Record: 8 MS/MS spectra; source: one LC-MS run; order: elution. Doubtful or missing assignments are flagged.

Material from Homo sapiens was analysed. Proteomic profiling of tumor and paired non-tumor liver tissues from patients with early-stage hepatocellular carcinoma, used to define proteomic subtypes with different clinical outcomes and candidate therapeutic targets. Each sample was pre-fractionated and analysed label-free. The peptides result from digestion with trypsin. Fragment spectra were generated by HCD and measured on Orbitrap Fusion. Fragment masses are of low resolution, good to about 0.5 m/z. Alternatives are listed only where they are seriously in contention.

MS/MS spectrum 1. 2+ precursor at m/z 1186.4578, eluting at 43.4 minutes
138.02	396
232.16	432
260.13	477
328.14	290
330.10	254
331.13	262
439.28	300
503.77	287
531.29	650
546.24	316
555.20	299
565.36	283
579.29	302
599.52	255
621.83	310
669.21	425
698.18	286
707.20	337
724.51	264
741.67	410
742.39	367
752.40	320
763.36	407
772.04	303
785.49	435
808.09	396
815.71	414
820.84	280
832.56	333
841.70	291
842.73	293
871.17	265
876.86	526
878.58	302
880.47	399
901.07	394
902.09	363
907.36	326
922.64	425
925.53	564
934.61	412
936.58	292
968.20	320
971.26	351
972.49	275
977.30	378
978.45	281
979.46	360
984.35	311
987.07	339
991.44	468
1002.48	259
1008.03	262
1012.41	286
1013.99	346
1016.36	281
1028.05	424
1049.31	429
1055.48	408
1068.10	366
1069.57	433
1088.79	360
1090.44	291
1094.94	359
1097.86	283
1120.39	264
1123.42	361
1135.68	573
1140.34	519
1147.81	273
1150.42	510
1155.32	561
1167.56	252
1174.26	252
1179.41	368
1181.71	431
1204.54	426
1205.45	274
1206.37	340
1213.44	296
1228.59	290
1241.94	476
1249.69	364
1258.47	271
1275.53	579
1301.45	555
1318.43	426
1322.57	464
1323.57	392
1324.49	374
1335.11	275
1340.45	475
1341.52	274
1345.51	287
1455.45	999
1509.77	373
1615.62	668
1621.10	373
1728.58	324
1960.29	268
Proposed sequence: C[Carbamidomethyl]VAEALLC[Carbamidomethyl]N[Deamidated]GQDDC[Carbamidomethyl]GDSSDER [85%]
Ions assigned: 925.53 (y8), 1155.32 (y10), 1340.45 (y12), 1455.45 (y13), 1615.62 (y14), 1728.58 (y15), 260.13 (b2), 331.13 (b3), 531.29 (b5), 1012.41 (y18-H2O^2), 232.16 (a2), 1341.52 (y12 iso1)

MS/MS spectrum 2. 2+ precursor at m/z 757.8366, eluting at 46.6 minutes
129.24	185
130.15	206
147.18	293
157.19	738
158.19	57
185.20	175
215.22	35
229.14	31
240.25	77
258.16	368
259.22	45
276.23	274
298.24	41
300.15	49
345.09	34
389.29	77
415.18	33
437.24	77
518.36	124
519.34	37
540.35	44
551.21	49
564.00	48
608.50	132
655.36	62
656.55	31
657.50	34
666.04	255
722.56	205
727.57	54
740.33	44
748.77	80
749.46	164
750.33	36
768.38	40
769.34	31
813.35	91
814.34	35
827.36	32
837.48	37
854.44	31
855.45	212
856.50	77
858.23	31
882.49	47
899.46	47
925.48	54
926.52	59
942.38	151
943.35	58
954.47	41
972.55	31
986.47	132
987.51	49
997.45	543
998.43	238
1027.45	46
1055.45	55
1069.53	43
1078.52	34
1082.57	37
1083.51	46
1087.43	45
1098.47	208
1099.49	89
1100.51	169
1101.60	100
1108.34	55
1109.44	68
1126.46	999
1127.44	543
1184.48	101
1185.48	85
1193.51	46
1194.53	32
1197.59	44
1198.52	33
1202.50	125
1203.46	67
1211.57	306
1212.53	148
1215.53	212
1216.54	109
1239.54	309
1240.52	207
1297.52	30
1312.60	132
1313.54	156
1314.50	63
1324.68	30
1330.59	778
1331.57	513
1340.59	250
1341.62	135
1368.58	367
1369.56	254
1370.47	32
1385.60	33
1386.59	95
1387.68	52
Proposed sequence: AIDDNMSLDEIEK, carrying a sodium ion in place of a proton (+21.982 Da) at an undetermined site [90%]
Ions assigned: 147.18 (y1), 276.23 (y2), 389.29 (y3), 518.36 (y4), 655.36 (y5), 768.38 (y6), 855.45 (y7), 986.47 (y8), 1100.51 (y9), 1215.53 (y10), 608.50 (y10^2), 1330.59 (y11), 666.04 (y11^2), 722.56 (y12^2), 185.20 (b2), 300.15 (b3), 415.18 (b4), 997.45 (b9), 1126.46 (b10), 1239.54 (b11), 1368.58 (b12), 130.15 (y1-NH3), 258.16 (y2-H2O), 837.48 (y7-H2O), 1082.57 (y9-H2O), 1083.51 (y9-NH3), 1197.59 (y10-H2O), 1312.60 (y11-H2O), 1313.54 (y11-NH3), 1109.44 (b10-NH3), 157.19 (a2), 1098.47 (a10), 1211.57 (a11), 1340.59 (a12), 519.34 (y4 iso1), 656.55 (y5 iso1), 856.50 (y7 iso1), 987.51 (y8 iso1), 998.43 (b9 iso1), 1101.60 (y9 iso1), 1127.44 (b10 iso1), 1216.54 (y10 iso1), 1240.52 (b11 iso1), 1314.50 (y11-NH3 iso1), 1331.57 (y11 iso1), 1369.56 (b12 iso1)

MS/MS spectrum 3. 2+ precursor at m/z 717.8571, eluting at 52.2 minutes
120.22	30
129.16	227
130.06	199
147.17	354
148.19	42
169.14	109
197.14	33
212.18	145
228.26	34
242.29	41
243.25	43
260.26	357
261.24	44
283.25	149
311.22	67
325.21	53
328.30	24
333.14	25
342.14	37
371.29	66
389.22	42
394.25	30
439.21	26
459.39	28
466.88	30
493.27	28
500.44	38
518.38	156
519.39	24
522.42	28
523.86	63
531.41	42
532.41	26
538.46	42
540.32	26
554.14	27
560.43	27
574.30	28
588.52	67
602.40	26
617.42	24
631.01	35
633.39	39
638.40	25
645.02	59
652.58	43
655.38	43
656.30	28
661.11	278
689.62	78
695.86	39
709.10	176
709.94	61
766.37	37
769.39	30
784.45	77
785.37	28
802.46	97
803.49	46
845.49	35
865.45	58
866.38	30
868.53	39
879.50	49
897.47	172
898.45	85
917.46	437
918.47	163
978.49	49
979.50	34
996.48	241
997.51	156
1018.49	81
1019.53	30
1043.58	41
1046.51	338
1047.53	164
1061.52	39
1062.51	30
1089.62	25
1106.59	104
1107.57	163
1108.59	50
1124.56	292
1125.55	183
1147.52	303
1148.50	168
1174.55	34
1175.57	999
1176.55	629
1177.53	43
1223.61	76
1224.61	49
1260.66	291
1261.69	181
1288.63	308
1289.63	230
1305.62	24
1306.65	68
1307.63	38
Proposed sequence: GGPVQVLEDEELK, carrying a sodium ion in place of a proton (+21.982 Da) at an undetermined site [90%]
Ions assigned: 147.17 (y1), 260.26 (y2), 389.22 (y3), 518.38 (y4), 897.47 (y7), 996.48 (y8), 1124.56 (y9), 1223.61 (y10), 661.11 (y11^2), 212.18 (b3), 311.22 (b4), 439.21 (b5), 538.46 (b6), 802.46 (b8), 917.46 (b9), 1046.51 (b10), 1175.57 (b11), 1288.63 (b12), 129.16 (y1-H2O), 242.29 (y2-H2O), 243.25 (y2-NH3), 371.29 (y3-H2O), 766.37 (y6-H2O), 879.50 (y7-H2O), 978.49 (y8-H2O), 1106.59 (y9-H2O), 1107.57 (y9-NH3), 283.25 (a4), 1018.49 (a10), 1147.52 (a11), 1260.66 (a12), 709.10 (precursor-H2O^2), 519.39 (y4 iso1), 803.49 (b8 iso1), 898.45 (y7 iso1), 918.47 (b9 iso1), 997.51 (y8 iso1), 1047.53 (b10 iso1), 1108.59 (y9-NH3 iso1), 1125.55 (y9 iso1), 1176.55 (b11 iso1), 1224.61 (y10 iso1), 1289.63 (b12 iso1)

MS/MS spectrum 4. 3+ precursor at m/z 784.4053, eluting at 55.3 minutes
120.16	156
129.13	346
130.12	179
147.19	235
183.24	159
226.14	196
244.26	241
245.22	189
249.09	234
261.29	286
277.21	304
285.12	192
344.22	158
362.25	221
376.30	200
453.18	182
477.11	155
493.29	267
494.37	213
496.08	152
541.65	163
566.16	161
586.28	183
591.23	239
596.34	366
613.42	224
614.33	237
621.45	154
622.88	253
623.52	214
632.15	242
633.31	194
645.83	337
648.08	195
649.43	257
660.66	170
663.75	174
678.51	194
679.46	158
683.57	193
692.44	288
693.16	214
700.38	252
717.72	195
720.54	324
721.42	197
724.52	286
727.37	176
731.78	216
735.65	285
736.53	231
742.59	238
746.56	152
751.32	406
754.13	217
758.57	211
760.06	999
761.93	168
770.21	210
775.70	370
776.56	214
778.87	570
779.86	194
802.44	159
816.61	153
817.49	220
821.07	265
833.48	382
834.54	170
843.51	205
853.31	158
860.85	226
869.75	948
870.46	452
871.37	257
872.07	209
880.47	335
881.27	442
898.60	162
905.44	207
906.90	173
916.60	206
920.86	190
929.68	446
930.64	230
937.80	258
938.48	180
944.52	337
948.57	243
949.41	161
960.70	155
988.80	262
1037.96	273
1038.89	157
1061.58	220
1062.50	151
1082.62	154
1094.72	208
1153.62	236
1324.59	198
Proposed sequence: EFVTHPK[Carbamidomethyl]WAHLDIAGVMTNK [65%]; or EFVTHPKWAH[Carbamidomethyl]LDIAGVMTNK [5%]
Ions assigned (best match): 147.19 (y1), 261.29 (y2), 362.25 (y3), 493.29 (y4), 649.43 (y6), 720.54 (y7), 833.48 (y8), 948.57 (y9), 1061.58 (y10), 821.07 (y14^2), 869.75 (y15^2), 988.80 (y17^2), 277.21 (b2), 376.30 (b3), 614.33 (b5), 1082.62 (b8), 1153.62 (b9), 645.83 (b10^2), 760.06 (b12^2), 816.61 (b13^2), 880.47 (b15^2), 129.13 (y1-H2O), 344.22 (y3-H2O), 596.34 (b5-H2O), 120.16 (immonium F), 721.42 (y7 iso1), 834.54 (y8 iso1), 949.41 (y9 iso1), 1062.50 (y10 iso1)

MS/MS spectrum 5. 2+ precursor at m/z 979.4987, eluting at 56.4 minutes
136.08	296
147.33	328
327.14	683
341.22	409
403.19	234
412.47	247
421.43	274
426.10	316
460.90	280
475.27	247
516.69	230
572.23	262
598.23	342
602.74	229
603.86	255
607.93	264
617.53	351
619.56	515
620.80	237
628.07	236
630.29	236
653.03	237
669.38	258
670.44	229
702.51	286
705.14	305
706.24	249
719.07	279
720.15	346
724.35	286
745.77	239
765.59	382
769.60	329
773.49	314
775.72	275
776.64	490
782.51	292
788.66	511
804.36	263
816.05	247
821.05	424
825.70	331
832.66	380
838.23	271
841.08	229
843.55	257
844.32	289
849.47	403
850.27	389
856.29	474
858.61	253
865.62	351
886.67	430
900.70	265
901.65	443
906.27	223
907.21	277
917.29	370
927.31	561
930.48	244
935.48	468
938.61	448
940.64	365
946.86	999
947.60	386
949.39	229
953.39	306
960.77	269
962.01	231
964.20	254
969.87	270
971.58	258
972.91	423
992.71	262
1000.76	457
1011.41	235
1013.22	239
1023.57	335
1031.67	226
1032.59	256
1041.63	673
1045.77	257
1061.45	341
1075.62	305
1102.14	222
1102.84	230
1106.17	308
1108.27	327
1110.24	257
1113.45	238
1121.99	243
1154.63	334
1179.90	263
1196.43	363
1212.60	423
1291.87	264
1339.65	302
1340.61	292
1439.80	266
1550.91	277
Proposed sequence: VYGTVFHINHGNPFN[Deamidated]LK [40%]
Ions assigned: 147.33 (y1), 619.56 (y5), 927.31 (y8), 1041.63 (y9), 1154.63 (y10), 1291.87 (y11), 720.15 (y12^2), 769.60 (y13^2), 421.43 (b4), 804.36 (b7), 917.29 (b8), 1031.67 (b9), 1339.65 (b12), 403.19 (b4-H2O), 136.08 (immonium Y), 1340.61 (b12 iso1)

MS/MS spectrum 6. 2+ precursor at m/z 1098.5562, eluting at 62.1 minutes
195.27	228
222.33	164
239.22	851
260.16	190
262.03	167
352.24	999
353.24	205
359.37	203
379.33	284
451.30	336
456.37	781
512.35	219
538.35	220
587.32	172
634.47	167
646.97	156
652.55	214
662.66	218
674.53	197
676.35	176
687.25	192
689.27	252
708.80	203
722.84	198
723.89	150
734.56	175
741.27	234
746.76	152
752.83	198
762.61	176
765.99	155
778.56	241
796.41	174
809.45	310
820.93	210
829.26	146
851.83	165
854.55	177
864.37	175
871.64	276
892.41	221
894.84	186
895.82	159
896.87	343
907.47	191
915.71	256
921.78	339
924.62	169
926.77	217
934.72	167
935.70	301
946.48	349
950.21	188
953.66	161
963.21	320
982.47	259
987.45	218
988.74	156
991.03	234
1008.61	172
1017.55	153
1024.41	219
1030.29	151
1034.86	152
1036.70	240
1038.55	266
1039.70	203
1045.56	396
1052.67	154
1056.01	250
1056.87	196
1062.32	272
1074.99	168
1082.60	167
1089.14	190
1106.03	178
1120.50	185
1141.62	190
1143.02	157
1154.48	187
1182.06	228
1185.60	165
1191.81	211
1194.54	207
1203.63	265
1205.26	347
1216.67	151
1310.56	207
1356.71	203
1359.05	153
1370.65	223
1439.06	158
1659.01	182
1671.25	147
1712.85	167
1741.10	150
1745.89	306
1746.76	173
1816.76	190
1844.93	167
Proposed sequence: THIVSTSNFSETSAFMPVLK [99%]
Ions assigned: 260.16 (y2), 359.37 (y3), 456.37 (y4), 587.32 (y5), 734.56 (y6), 892.41 (y8), 1356.71 (y12), 1745.89 (y16), 1844.93 (y17), 239.22 (b2), 352.24 (b3), 451.30 (b4), 538.35 (b5), 987.45 (b9), 1203.63 (b11), 1185.60 (b11-H2O), 1712.85 (a16), 353.24 (b3 iso1), 1746.76 (y16 iso1)

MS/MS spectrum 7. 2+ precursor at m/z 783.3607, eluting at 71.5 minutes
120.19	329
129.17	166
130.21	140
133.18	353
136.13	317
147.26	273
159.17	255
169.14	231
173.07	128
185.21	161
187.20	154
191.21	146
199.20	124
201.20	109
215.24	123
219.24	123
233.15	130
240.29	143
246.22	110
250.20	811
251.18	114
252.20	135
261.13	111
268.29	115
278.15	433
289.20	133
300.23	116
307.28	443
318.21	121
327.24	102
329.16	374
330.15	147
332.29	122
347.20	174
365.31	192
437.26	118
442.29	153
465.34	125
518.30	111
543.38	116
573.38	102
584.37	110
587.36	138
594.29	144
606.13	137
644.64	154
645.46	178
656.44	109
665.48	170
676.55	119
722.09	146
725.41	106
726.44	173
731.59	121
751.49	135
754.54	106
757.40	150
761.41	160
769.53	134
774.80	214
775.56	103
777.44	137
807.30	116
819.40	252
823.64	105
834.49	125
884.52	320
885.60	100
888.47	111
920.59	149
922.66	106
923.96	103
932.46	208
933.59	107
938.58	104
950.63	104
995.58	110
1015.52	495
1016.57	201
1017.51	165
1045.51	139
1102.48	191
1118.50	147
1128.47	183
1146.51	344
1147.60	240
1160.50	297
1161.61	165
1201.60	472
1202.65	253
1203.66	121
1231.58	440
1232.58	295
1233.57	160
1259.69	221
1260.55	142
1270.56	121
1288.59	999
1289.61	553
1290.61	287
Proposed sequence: NYSWMDIITIC[Carbamidomethyl]K + a sodium ion in place of a proton (+21.982 Da) (site open) [90%]
Ions assigned: 147.26 (y1), 307.28 (y2), 884.52 (y7), 1015.52 (y8), 1201.60 (y9), 1288.59 (y10), 726.44 (y11^2), 278.15 (b2), 819.40 (b6), 932.46 (b7), 1045.51 (b8), 1146.51 (b9), 1259.69 (b10), 129.17 (y1-H2O), 289.20 (y2-H2O), 261.13 (b2-NH3), 347.20 (b3-H2O), 250.20 (a2), 365.31 (b3 or y6-H2O^2), 136.13 (immonium Y), 159.17 (immonium W), 885.60 (y7 iso1), 933.59 (b7 iso1), 1016.57 (y8 iso1), 1147.60 (b9 iso1), 1202.65 (y9 iso1), 1260.55 (b10 iso1), 1289.61 (y10 iso1)

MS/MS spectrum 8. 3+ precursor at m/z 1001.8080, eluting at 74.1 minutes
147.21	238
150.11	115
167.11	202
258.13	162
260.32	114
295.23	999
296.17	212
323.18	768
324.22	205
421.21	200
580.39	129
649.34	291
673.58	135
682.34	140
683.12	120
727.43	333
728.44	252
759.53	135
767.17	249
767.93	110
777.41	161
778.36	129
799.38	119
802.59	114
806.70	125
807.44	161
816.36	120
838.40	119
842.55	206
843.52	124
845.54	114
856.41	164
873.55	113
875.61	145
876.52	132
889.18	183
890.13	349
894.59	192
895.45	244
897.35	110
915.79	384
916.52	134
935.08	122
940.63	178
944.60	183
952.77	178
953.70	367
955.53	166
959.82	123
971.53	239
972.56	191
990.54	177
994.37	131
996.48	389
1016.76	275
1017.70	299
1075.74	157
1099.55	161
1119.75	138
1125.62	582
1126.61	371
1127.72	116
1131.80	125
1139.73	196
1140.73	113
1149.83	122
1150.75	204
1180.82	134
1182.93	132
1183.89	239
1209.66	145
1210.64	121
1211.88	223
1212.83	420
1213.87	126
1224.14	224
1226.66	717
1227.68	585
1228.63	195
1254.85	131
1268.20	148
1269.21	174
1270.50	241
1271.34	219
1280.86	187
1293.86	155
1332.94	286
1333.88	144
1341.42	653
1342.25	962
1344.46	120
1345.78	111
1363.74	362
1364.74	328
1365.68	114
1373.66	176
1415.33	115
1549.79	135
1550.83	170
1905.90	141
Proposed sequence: GAGHPC[Carbamidomethyl]YLDKPEEWHTGLLDFLQGLQ plus a sodium ion in place of a proton (+21.982 Da), site not determined [90%]
Ions assigned: 147.21 (y1), 260.32 (y2), 842.55 (y7), 955.53 (y8), 1125.62 (y10), 1226.66 (y11), 1363.74 (y12), 682.34 (y12^2), 1549.79 (y13), 1212.83 (y20^2), 1341.42 (y22^2), 323.18 (b4), 580.39 (b6), 856.41 (b8), 971.53 (b9), 1099.55 (b10), 816.36 (b21^3), 1344.46 (b23^2), 915.79 (b24^3), 1209.66 (y11-NH3), 838.40 (b8-H2O), 843.52 (y7 iso1), 1126.61 (y10 iso1), 1210.64 (y11-NH3 iso1), 1227.68 (y11 iso1), 1364.74 (y12 iso1)